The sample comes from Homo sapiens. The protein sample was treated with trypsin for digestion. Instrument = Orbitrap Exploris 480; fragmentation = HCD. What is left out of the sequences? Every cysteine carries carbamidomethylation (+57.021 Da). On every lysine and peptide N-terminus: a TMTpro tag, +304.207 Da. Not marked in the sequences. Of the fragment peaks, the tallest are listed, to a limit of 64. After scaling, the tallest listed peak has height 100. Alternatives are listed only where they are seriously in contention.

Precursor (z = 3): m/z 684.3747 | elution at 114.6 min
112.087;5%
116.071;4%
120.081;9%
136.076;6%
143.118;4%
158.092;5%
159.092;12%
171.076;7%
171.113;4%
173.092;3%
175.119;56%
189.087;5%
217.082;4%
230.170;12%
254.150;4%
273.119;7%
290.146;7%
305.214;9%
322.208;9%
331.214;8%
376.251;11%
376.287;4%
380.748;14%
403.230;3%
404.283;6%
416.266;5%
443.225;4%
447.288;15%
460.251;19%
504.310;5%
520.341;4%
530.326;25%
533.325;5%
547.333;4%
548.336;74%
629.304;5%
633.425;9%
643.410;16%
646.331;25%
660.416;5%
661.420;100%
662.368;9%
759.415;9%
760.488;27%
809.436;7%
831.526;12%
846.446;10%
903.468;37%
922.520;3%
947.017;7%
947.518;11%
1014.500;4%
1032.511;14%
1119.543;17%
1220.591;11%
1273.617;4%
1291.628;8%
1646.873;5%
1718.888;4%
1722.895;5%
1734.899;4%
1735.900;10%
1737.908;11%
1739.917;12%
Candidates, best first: {"AATIVATSEGSLWGLDR": "high"}
Modified residues: only the fixed ones
Explained intensity: 76%
From protein: cAMP-dependent protein kinase type II-alpha regulatory subunit (PRKAR2A, P13861)
Location: 218-234
Precursor neutral mass: 2050.102 Da
Order not shown by the fragments: none
Fragment assignments:
m/z 112.087: R-NH3 immonium
m/z 143.118: internal VA-CO
m/z 158.092: y1-NH3
m/z 159.092: W immonium
m/z 171.076: internal TS-H2O
m/z 171.113: internal VA
m/z 173.092: internal AT
m/z 175.119: y1
m/z 189.087: internal TS
m/z 217.082: internal SE
m/z 273.119: y2-NH3
m/z 290.146: y2
m/z 305.214: cleaved tag
m/z 376.251: b1
m/z 403.230: y3
m/z 443.225: y4-NH3
m/z 447.288: b2
m/z 460.251: y4
m/z 520.341: a3
m/z 530.326: b3-H2O
m/z 548.336: b3
m/z 629.304: y5-NH3
m/z 633.425: a4
m/z 643.410: b4-H2O
m/z 646.331: y5
m/z 661.420: b4
m/z 759.415: y6
m/z 760.488: b5
m/z 831.526: b6
m/z 846.446: y7
m/z 903.468: y8
m/z 1014.500: y9-H2O
m/z 1032.511: y9
m/z 1119.543: y10
m/z 1220.591: y11
m/z 1273.617: y12-H2O
m/z 1291.628: y12